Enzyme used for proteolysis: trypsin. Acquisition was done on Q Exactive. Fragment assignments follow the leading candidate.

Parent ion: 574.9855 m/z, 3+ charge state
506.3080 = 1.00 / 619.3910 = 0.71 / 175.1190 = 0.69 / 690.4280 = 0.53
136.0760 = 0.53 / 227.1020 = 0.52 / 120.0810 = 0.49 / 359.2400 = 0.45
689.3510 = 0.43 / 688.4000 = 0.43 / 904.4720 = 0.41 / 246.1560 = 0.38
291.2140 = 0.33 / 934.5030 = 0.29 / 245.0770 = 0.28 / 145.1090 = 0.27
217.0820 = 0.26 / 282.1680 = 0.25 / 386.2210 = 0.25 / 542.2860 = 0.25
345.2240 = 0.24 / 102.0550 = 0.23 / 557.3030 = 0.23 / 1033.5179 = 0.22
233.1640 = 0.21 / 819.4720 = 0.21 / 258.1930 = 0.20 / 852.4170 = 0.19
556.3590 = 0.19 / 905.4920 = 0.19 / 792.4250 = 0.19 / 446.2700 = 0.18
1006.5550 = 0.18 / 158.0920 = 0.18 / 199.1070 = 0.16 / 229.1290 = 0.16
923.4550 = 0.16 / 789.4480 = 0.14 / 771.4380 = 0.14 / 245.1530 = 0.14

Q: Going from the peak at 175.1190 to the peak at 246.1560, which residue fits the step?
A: Taking the difference yields 71.0370, in agreement with alanine (A), residue mass 71.0371.

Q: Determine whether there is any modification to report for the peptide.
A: Yes. On the peptide: an iTRAQ 4-plex tag on the N-terminus.

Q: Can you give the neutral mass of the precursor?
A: 1721.935 Da, which is the difference m/z − 1.00728 multiplied by 3.

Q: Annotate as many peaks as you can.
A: 102.0550 = Imm-E; 120.0810 = Imm-F; 145.1090 = cleaved tag; 158.0920 = y_1-NH3; 175.1190 = y_1; 217.0820 = int. TD; 229.1290 = y_2-NH3; 245.0770 = int. DE; 246.1560 = y_2; 258.1930 = b_1; 345.2240 = b_2; 359.2400 = y_3; 446.2700 = b_3; 506.3080 = y_4; 557.3030 = b_4-H2O; 619.3910 = y_5; 688.4000 = b_5; 690.4280 = y_6; 771.4380 = b_6-H2O; 789.4480 = b_6; 819.4720 = y_7; 904.4720 = b_7; 934.5030 = y_8; 1033.5179 = b_8

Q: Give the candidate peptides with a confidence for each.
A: [iTRAQ4plex]-ISTELTDEALFIAR (0.99)

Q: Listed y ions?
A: y1, y2, y3, y4, y5, y6, y7 and y8.